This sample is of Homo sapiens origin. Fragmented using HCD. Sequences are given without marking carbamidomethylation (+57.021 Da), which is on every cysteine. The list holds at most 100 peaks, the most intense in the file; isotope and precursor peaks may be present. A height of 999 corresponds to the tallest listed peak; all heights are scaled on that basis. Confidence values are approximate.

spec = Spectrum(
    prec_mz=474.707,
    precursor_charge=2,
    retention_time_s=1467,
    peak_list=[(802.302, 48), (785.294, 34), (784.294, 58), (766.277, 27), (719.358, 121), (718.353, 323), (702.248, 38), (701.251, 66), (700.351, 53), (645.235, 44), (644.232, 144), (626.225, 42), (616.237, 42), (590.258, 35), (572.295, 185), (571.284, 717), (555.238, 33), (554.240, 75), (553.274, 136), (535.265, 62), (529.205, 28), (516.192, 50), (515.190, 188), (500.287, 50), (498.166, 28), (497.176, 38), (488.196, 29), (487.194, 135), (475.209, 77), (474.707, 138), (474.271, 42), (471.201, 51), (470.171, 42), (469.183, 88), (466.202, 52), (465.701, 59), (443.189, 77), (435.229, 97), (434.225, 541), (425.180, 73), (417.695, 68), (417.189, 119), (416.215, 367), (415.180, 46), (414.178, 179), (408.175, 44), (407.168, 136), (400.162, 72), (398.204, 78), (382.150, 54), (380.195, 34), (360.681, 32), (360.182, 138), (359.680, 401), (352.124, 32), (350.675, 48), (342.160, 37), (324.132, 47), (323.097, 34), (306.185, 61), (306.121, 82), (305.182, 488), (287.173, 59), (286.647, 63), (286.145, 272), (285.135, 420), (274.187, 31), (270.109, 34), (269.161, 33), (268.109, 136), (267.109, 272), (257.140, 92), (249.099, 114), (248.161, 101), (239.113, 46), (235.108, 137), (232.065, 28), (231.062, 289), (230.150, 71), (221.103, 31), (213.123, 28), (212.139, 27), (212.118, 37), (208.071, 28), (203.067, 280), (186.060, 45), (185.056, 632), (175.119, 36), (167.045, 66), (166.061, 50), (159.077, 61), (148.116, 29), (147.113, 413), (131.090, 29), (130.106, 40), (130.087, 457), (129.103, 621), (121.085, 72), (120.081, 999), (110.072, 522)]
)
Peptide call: DDFHQ(+0.98)GTK, confident
Theoretical neutral mass: 947.3985 Da
Intensity explained: 78%
Species: Homo sapiens
Measured neutral mass: 947.399 Da
Peak annotations:
* 147.113 = y1
* 248.161 = y2
* 305.182 = y3
* 434.225 = y4
* 571.284 = y5
* 286.145 = y5++
* 718.353 = y6
* 359.680 = y6++
* 417.189 = y7++
* 231.062 = b2
* 515.190 = b4
* 644.232 = b5
* 701.251 = b6
* 802.302 = b7
* 129.103 = y1-H2O
* 130.087 = y1-NH3
* 230.150 = y2-H2O
* 287.173 = y3-H2O
* 416.215 = y4-H2O
* 553.274 = y5-H2O
* 350.675 = y6-H2O++
* 497.176 = b4-H2O
* 626.225 = b5-H2O
* 784.294 = b7-H2O
* 203.067 = a2
* 487.194 = a4
* 616.237 = a5
* 465.701 = prec-H2O++
* 474.707 = prec++
* 159.077 = int. GT
* 239.113 = int. HQ(+0.98)-CO
* 257.140 = int. FH-CO
* 267.109 = int. HQ(+0.98)
* 285.135 = int. FH
* 324.132 = int. HQ(+0.98)G
* 400.162 = int. DFH
* 414.178 = int. FHQ(+0.98)
* 425.180 = int. HQ(+0.98)GT
* 471.201 = int. FHQ(+0.98)G
* 529.205 = int. DFHQ(+0.98)
* 110.072 = H immonium
* 120.081 = F immonium
* 121.085 = F immonium iso1
* 130.106 = y1-H2O iso1
* 131.090 = y1-NH3 iso1
* 148.116 = y1 iso1
* 232.065 = b2 iso1
* 286.647 = y5++ iso1
* 306.185 = y3 iso1
* 360.182 = y6++ iso1
* 360.681 = y6++ iso2
* 415.180 = int. FHQ(+0.98) iso1
* 435.229 = y4 iso1
* 466.202 = prec-H2O++ iso1
* 475.209 = prec++ iso1
* 488.196 = a4 iso1
* 516.192 = b4 iso1
* 645.235 = b5 iso1
* 719.358 = y6 iso1
* 785.294 = b7-H2O iso1